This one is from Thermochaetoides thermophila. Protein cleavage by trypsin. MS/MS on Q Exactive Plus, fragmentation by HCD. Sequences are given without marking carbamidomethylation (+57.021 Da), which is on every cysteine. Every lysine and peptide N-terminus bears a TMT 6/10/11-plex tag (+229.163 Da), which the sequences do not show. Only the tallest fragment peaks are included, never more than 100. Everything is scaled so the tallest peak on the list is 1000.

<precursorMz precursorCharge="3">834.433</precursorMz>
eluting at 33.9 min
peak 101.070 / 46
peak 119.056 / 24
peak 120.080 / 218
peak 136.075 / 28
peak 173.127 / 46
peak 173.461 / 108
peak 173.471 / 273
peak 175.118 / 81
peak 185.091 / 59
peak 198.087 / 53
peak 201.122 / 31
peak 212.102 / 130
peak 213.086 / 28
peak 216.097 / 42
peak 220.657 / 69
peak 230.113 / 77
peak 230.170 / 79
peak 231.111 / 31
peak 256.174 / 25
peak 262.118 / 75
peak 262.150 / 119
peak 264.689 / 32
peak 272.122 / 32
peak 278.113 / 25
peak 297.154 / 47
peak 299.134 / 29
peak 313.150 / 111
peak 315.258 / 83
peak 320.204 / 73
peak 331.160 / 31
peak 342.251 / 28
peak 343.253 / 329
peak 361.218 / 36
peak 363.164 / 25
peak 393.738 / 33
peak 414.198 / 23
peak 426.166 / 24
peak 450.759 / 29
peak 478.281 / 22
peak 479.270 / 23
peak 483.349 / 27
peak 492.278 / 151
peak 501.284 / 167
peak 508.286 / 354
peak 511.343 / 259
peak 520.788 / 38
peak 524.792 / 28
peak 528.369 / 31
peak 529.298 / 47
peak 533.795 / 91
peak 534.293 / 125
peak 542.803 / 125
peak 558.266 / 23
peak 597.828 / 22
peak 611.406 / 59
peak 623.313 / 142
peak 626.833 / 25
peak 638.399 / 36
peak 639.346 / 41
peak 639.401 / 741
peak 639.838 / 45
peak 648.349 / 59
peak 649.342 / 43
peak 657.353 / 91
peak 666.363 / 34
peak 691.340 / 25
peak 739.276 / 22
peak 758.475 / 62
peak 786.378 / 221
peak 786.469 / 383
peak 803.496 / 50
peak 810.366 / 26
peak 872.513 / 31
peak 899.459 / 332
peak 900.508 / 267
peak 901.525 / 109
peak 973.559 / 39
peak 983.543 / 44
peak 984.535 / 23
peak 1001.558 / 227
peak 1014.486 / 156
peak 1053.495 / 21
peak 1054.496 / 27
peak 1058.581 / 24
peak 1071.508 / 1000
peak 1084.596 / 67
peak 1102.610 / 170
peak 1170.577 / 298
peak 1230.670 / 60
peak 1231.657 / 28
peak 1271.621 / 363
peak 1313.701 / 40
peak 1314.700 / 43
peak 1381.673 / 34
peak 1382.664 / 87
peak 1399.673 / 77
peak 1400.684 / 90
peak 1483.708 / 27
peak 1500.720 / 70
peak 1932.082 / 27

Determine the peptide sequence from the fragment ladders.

Precursor record: m/z 834.433 | charge 3+ | neutral mass 2500.277 Da.

Starting from water plus a proton (19.018), the y series reads from the C-terminus:
y1 175.118: +156.100 = R
y2 262.150: +87.032 = S
y3 361.218: +99.068 = V
y4 508.286: +147.068 = F
y5 623.313: +115.027 = D
y6 786.378: +163.065 = Y
y7 899.459: +113.081 = L/I
y8 1014.486: +115.027 = D
y9 1071.508: +57.022 = G
y10 1170.577: +99.069 = V
y11 1271.621: +101.044 = T
y12 1399.673: +128.052 = Q
y13 1500.720: +101.047 = T
Intact peptide (MH+) less the final y ion: 1000.56 = an unresolved gap

b ladder (N-terminus first), start = proton (1.007):
b1 343.253: +342.246 = L/I with the terminal +229.16
b3 511.343: +168.090 = a gap, perhaps A + P
b4 639.401: +128.058 = Q
b5 786.469: +147.068 = F
b6 900.508: +114.039 = N
b7 1001.558: +101.050 = T
b8 1102.610: +101.052 = T
b9 1230.670: +128.060 = Q

These steps get as far as L<168.090>QFNTTQTVGDLYDFVSR, leaving the gaps open. Leu and Ile weigh the same, so both are written L.

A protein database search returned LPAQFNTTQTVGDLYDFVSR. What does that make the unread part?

The gap of 168.090 is PA, calculated 168.090.
Its calculated mass is 2500.280 Da, and the precursor gives 2500.277.

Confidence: almost certain
Ion assignments: 101.070 -> imm. Q, 120.080 -> imm. F, 136.075 -> imm. Y, 173.127 -> internal TV-CO, 175.118 -> y1, 198.087 -> internal NT-H2O, 201.122 -> internal TV, 212.102 -> internal TQ-H2O, 216.097 -> internal NT, 230.113 -> internal TQ, 230.170 -> tag ion, 262.118 -> internal FN, 262.150 -> y2, 272.122 -> internal VGD, 297.154 -> internal PAQ, 313.150 -> internal TTQ-H2O, 315.258 -> a1, 331.160 -> internal TTQ, 343.253 -> b1, 361.218 -> y3, 363.164 -> internal FNT, 426.166 -> internal YDF, 483.349 -> a3, 508.286 -> y4, 511.343 -> b3, 558.266 -> internal PAQFN, 611.406 -> a4, 623.313 -> y5, 639.401 -> b4, 691.340 -> y12-H2O++, 758.475 -> a5, 786.378 -> y6, 786.469 -> b5, 872.513 -> a6, 899.459 -> y7, 900.508 -> b6, 973.559 -> a7, 983.543 -> b7-H2O, 984.535 -> b7-NH3, 1001.558 -> b7, 1014.486 -> y8, 1053.495 -> y9-H2O, 1054.496 -> y9-H2O isotope, 1071.508 -> y9, 1084.596 -> b8-H2O, 1102.610 -> b8, 1170.577 -> y10, 1230.670 -> b9, 1271.621 -> y11, 1313.701 -> b10-H2O, 1314.700 -> b10-H2O isotope, 1381.673 -> y12-H2O, 1382.664 -> y12-NH3, 1399.673 -> y12, 1400.684 -> y12 isotope, 1483.708 -> y13-NH3, 1500.720 -> y13